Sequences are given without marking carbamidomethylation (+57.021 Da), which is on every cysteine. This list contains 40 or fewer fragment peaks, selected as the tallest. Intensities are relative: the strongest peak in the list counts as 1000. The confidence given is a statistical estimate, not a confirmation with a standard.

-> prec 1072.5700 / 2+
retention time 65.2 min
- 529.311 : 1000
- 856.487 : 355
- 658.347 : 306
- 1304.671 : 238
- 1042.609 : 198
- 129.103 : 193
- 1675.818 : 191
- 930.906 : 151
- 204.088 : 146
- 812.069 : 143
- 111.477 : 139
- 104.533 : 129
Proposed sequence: ILELNQEDFSVVVEPGVTR
Estimated confidence: good
Runners-up: -
Elemental formula: C95H154N24O32; Cleavages seen: 6 of 18; Observed mass: 2143.125 Da; Order taken from the database: I1-L4, N5-E7, D8-F9, S10-V11, P15-R19
Fragment assignments:
529.31 → y5
658.35 → y6
856.49 → y8
1042.61 → y10
1304.67 → y12
1675.82 → y15

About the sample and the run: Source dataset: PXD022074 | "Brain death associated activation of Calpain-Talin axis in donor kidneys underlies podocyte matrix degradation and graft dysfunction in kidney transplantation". The biological material was derived from Homo sapiens. Protease: trypsin. Acquisition was done on Q Exactive HF.